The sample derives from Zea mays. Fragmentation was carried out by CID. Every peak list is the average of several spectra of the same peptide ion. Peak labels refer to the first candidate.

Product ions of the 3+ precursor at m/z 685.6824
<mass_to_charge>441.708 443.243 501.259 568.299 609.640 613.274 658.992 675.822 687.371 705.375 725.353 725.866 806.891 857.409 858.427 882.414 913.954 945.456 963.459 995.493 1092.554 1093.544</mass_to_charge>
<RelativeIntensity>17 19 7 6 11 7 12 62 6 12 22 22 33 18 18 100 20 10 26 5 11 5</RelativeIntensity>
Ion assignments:
882.41 y8+
441.71 y8++
995.49 y9+
1092.55 y10+
675.82 y13++
725.35 y14++
806.89 y15++
857.41 y16++
913.95 y17++
609.64 y17+++
443.24 b4+
705.38 b6+
963.46 b9+
687.37 b6-H2O+
945.46 b9-H2O+
725.87 y14++ 13C
1093.54 y10+ 13C
Ranking:
#1 VELTYVGSNPLPMGPSHTR [highly likely, 90%]
PTMs: none; Elemental formula: C90H143N25O28S; Theoretical neutral mass: 2054.0255 Da; Bonds covered: 8 of 18; Residues whose order the peaks leave open: V1-E2, G7-N9, P12-R19